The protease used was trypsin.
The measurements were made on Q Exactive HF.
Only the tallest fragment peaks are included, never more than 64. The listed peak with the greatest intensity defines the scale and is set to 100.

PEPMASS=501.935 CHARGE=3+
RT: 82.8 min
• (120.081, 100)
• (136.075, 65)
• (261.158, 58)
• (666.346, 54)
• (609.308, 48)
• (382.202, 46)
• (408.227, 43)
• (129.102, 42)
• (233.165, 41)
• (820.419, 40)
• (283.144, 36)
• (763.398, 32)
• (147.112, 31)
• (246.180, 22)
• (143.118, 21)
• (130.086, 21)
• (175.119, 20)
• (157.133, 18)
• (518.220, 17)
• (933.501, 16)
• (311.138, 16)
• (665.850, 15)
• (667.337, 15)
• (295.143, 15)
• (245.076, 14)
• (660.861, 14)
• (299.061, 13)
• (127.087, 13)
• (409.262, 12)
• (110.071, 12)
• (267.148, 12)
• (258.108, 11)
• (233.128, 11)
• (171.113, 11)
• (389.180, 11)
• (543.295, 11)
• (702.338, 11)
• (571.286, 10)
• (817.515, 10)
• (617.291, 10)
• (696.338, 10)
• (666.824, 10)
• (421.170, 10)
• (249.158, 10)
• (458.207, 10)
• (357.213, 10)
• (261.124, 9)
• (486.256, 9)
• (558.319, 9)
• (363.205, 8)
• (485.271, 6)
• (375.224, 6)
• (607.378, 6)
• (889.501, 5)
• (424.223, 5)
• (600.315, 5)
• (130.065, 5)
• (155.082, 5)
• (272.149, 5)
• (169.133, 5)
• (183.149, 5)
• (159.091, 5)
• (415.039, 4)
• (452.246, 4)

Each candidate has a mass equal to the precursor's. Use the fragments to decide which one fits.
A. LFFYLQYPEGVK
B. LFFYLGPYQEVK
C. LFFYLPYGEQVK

Option: B; peptide: LFFYLGPYQEVK. b and y ions with a match: 7 for A, 11 for B and 7 for C.

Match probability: 0.99
Fragment matches:
ion	m/z
imm(F)	120.081
internal GP-CO	127.087
y1-H2O	129.102
y1-NH3	130.086
imm(Y)	136.075
internal LG-CO	143.118
y1	147.112
internal GP	155.082
internal LG	171.113
internal PY-CO	233.128
a2	233.165
y2	246.180
internal QE	258.108
internal PY	261.124
b2	261.158
internal FF-CO	267.148
internal FY-CO	283.144
internal FF	295.143
internal FY	311.138
y3-H2O	357.213
y3	375.224
y6(2+)	382.202
internal PYQ	389.180
b3	408.227
internal YQE	421.170
internal FYL	424.223
internal FFY	458.207
y4-H2O	485.271
y4-NH3	486.256
internal PYQE	518.220
a4	543.295
b4	571.286
internal PYQEV	617.291
y5	666.346
y6	763.398
y7	820.419
y8	933.501